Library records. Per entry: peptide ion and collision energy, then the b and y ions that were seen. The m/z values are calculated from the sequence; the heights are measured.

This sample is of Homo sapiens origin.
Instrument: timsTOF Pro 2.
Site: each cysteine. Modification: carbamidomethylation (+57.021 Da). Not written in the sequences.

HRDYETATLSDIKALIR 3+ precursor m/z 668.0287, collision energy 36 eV
286.632=403 (b4++)
294.167=273 (b2)
300.713=847 (y5++)
351.154=841 (b5++)
357.255=597 (y6++)
401.678=540 (b6++)
409.194=562 (b3)
414.769=562 (y7++)
437.196=574 (b7++)
458.285=864 (y8++)
472.324=682 (y4)
487.720=568 (b8++)
514.827=307 (y9++)
544.262=631 (b9++)
565.351=335 (y10++)
572.258=68 (b4)
587.778=517 (b10++)
600.419=955 (y5)
645.292=705 (b11++)
651.393=364 (y12++)
701.300=472 (b5)
713.503=330 (y6)
715.914=449 (y13++)
765.881=312 (b13++)
797.446=398 (y14++)
801.400=312 (b14++)
802.348=284 (b6)
828.530=557 (y7)
854.959=398 (y15++)
857.942=358 (b15++)
873.385=466 (b7)
914.484=239 (b16++)
915.562=1000 (y8)
974.433=415 (b8)
1028.646=608 (y9)
1087.517=398 (b9)
1129.694=335 (y10)
1174.549=403 (b10)
1200.731=125 (y11)
1289.576=676 (b11)
1301.779=438 (y12)
1402.660=239 (b12)

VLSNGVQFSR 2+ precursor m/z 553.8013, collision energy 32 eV
300.192=563 (b3)
409.219=928 (y3)
537.278=605 (y4)
636.346=120 (y5)
693.368=425 (y6)
698.383=365 (b7)
807.411=677 (y7)
894.443=1000 (y8)
1007.527=258 (y9)

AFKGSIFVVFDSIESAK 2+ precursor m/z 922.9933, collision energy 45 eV
305.182=624 (y3)
404.229=713 (b4)
634.341=614 (y6)
751.414=1000 (b7)
850.482=327 (b8)
896.436=782 (y8)
995.504=594 (y9)
1094.573=426 (y10)
1241.641=327 (y11)
1354.725=544 (y12)
1441.757=446 (y13)
1540.805=208 (b14)

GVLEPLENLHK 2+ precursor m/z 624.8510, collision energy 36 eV
270.181=825 (b3)
640.341=631 (y5)
753.425=623 (y6)
850.478=1000 (y7)
979.521=631 (y8)
1092.605=518 (y9)

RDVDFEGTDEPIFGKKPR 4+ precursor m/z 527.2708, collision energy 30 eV
366.729=274 (y6++)
371.204=162 (b3)
400.267=152 (y3)
471.798=304 (y8++)
486.231=720 (b4)
528.362=193 (y4)
536.319=274 (y9++)
585.383=220 (y5)
593.833=172 (y10++)
633.299=811 (b5)
644.356=297 (y11++)
672.867=1000 (y12++)
732.452=257 (y6)
762.342=338 (b6)
819.363=149 (b7)
845.536=98 (y7)
942.588=372 (y8)
1071.631=281 (y9)
1186.658=166 (y10)

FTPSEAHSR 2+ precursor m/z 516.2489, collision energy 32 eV
249.123=736 (b2)
470.247=491 (y4)
599.290=682 (y5)
686.322=464 (y6)
783.374=1000 (y7)
884.422=318 (y8)

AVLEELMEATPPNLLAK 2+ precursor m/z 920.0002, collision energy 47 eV
284.197=482 (b3)
331.234=257 (y3)
413.239=509 (b4)
444.318=284 (y4)
542.282=615 (b5)
655.366=321 (b6)
655.414=151 (y6)
752.466=844 (y7)
786.407=216 (b7)
853.514=229 (y8)
915.449=119 (b8)
924.551=1000 (y9)
986.486=519 (b9)
1053.594=138 (y10)
1087.534=229 (b10)
1184.587=243 (b11)
1184.634=408 (y11)
1297.718=293 (y12)
1426.761=197 (y13)
1508.766=243 (b14)
1621.851=234 (b15)
1668.888=239 (y15)

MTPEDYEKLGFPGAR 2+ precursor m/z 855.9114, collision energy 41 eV
547.299=944 (y5)
604.320=917 (y6)
737.281=1000 (b6)
845.499=986 (y8)
974.542=361 (y9)
994.419=847 (b8)

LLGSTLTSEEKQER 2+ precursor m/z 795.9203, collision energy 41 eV
818.400=901 (y6)
905.432=366 (y7)
1006.480=465 (y8)
1119.564=1000 (y9)
1220.612=535 (y10)
1364.665=493 (y12)

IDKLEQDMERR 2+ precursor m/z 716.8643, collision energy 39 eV
331.220=795 (y2)
599.340=1000 (b5)
706.330=885 (y5)
834.389=244 (y6)
842.425=397 (b7)
1258.610=718 (b10)

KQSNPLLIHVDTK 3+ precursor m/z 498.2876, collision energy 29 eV
248.160=459 (y2)
257.161=335 (b2)
278.148=624 (b5++)
300.161=771 (y5++)
344.193=424 (b3)
363.187=382 (y3)
391.232=624 (b7++)
458.236=1000 (b4)
462.256=471 (y4)
516.303=635 (b9++)
518.313=588 (y9++)
555.289=288 (b5)
575.335=523 (y10++)
599.315=935 (y5)
618.851=559 (y11++)
623.351=165 (b11++)
668.373=594 (b6)
673.875=824 (b12++)
682.880=523 (y12++)
712.399=753 (y6)
781.457=447 (b7)
825.483=265 (y7)
894.541=194 (b8)
938.567=165 (y8)
1031.600=106 (b9)
1035.620=265 (y9)
1149.663=224 (y10)

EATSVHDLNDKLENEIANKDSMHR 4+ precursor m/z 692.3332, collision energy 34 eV
443.218=655 (y3)
444.211=759 (y7++)
479.730=717 (y8++)
530.250=469 (y4)
536.272=462 (y9++)
600.793=745 (y10++)
625.294=490 (b6)
645.277=559 (y5)
657.815=1000 (y11++)
662.331=1000 (b12++)
722.336=648 (y12++)
740.321=448 (b7)
773.372=503 (y6)
778.878=834 (y13++)
783.873=421 (b14++)
848.395=365 (b15++)
853.405=490 (b8)
887.415=166 (y7)
900.439=455 (y15++)
904.937=634 (b16++)
957.460=262 (y16++)
958.452=352 (y8)
967.448=490 (b9)
1061.524=62 (b19++)
1071.516=331 (y18++)
1071.536=579 (y9)
1082.475=76 (b10)
1323.654=228 (b12)

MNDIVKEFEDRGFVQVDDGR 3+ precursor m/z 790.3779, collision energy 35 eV
232.140=619 (y2)
474.202=503 (b4)
574.794=604 (y10++)
611.276=561 (b10++)
689.321=583 (y6)
696.829=604 (y12++)
770.363=468 (y13++)
791.372=1000 (b13++)
830.408=446 (b7)
834.884=727 (y14++)
898.932=432 (y15++)
948.466=475 (y16++)
1011.983=662 (b17++)
1106.519=65 (b9)

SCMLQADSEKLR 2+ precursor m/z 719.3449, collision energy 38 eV
379.110=458 (b3)
492.194=452 (b4)
620.253=271 (b5)
632.373=400 (y5)
691.290=497 (b6)
747.400=381 (y6)
806.317=394 (b7)
818.437=890 (y7)
946.495=1000 (y8)
1059.579=548 (y9)
1150.487=174 (b10)
1190.620=374 (y10)